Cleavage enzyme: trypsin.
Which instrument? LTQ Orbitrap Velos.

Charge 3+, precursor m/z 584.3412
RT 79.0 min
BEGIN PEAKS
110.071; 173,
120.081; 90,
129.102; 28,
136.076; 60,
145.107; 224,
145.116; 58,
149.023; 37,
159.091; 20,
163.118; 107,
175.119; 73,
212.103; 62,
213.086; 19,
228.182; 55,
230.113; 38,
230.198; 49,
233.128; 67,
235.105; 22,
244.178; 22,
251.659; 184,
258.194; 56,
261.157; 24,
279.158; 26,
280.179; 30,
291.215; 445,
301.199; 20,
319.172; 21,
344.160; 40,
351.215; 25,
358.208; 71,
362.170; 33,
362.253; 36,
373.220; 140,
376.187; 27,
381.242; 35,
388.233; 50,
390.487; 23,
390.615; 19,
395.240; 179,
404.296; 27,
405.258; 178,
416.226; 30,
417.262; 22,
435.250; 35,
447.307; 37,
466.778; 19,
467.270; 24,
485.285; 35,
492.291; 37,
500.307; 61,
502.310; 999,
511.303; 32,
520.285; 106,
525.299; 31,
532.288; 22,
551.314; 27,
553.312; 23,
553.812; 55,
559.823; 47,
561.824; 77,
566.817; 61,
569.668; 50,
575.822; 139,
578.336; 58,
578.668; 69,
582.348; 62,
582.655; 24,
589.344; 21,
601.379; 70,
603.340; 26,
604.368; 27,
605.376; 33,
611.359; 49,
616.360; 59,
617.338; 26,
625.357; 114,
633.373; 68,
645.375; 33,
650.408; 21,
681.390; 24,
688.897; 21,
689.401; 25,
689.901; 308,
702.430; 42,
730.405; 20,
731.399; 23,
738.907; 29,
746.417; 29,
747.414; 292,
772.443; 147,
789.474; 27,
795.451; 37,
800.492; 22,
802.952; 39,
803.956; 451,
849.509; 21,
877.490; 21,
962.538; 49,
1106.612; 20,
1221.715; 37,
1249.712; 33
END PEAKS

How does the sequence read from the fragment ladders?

Charge 3+ and m/z 584.3412 put the neutral mass of the precursor at 1750.002 Da.

Starting from water plus a proton (19.018), the y series reads from the C-terminus:
y1 291.215: +272.197 = K(+144.10)
y2 405.258: +114.043 = N
y3 502.310: +97.052 = P
y4 601.379: +99.069 = V
y5 702.430: +101.051 = T
y7 962.538: +260.108 = tentatively L/I + M(+15.99), or P + Y, order unknown
Last y -> MH+ (whole peptide): 788.47 = a gap that this step does not resolve

b ladder from the N-terminus, baseline proton = 1.007:
b1 258.194: +257.187 = L/I with the terminal +144.10
b2 373.220: +115.026 = D
b3 520.285: +147.065 = F
b4 633.373: +113.088 = L/I
b5 789.474: +156.101 = R
b? 1249.712: +460.238 = a gap that this step does not resolve
What remains between the final b ion and the whole peptide (MH+, less water)? 483.29 = a gap that this step does not resolve

That gives (+144.10)-LDFLR<260.108>TVPNK(+144.10); these steps do not settle the rest. Each L may be isoleucine.

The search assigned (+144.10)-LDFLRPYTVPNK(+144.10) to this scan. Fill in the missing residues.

260.108: PY, 260.116 by calculation
The peptide's calculated mass is 1750.002 Da.

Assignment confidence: 0.99
Interpreted peaks: imm F (120.081), imm Y (136.076), cleaved tag (145.107), int(PN) (212.103), a1 (230.198), y3 2+ (251.659), b1 (258.194), int(FL) (261.157), y1 (291.215), int(PYT-H2O) (344.160), int(PYT) (362.170), b2 (373.220), int(DFL) (376.187), y2-NH3 (388.233), b5 2+ (395.240), y2 (405.258), int(FLR) (417.262), b6-NH3 2+ (435.250), y3-NH3 (485.285), a3 (492.291), y3 (502.310), b3 (520.285), b7 2+ (525.299), int(DFLR) (532.288), y8-NH3 2+ (551.314), y8 2+ (559.823), b8-H2O 2+ (566.817), b8 2+ (575.822), prec-H2O 3+ (578.336), prec-NH3 3+ (578.668), y4 (601.379), a4 (605.376), b9 2+ (625.357), b4 (633.373), y10-NH3 2+ (681.390), y10 2+ (689.901), y5 (702.430), y11-NH3 2+ (738.907), y11 2+ (747.414), b5-NH3 (772.443), b5 (789.474), y7 (962.538), a9 (1221.715), b9 (1249.712)